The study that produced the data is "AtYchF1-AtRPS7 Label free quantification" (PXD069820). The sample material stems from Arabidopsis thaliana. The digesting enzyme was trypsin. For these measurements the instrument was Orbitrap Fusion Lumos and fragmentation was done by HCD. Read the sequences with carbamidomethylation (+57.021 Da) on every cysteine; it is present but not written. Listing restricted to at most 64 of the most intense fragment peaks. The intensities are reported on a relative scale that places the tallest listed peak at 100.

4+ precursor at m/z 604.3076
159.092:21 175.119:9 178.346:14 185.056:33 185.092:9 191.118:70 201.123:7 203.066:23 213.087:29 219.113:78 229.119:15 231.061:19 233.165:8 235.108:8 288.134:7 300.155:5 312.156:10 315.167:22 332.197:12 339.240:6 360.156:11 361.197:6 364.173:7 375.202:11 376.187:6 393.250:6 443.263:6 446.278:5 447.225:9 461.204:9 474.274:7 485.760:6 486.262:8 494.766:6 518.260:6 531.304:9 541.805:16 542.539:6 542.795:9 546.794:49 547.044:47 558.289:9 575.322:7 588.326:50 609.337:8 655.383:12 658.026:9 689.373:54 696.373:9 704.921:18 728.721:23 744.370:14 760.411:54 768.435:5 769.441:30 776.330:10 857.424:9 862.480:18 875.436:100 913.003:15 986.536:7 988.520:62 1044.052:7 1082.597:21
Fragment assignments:
315.167	y_3+
443.263	y_4+
558.289	y_5+
744.370	y_6+
1082.597	y_9+
541.805	y_9++
655.383	y_11++
704.921	y_12++
769.441	y_13++
862.480	y_14++
575.322	y_14+++
913.003	y_15++
986.536	y_16++
658.026	y_16+++
1044.052	y_17++
696.373	y_17+++
728.721	y_18+++
546.794	y_18++++
231.061	b_2+
364.173	y_6-NH3++
203.066	a_2+
339.240	internal KPL
360.156	internal PDF
461.204	internal PDFT
776.330	internal PDFTWE
159.092	imm. W
547.044	y_18++++ 13C
Candidate: DDPDFTWEVVKPLKWDKPQA
Conf.: 0.99
Next best: n/a
Modified residues: none
Mass error: +2.4 ppm
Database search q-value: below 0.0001
Precursor neutral mass: 2413.201 Da
Stretches of unproven order: V10-K11, P12-K14, P18-A20
Likely also present: AFLDATGGLWR/2 at m/z 603.82, with y_1+ 175.119, b_2+ 219.113, b_3+ 332.197, y_2+ 361.197, b_4+ 447.225, b_5+ 518.260, y_4+ 531.304, y_5+ 588.326, y_6+ 689.373, y_7+ 760.411, y_8+ 875.436, y_9+ 988.520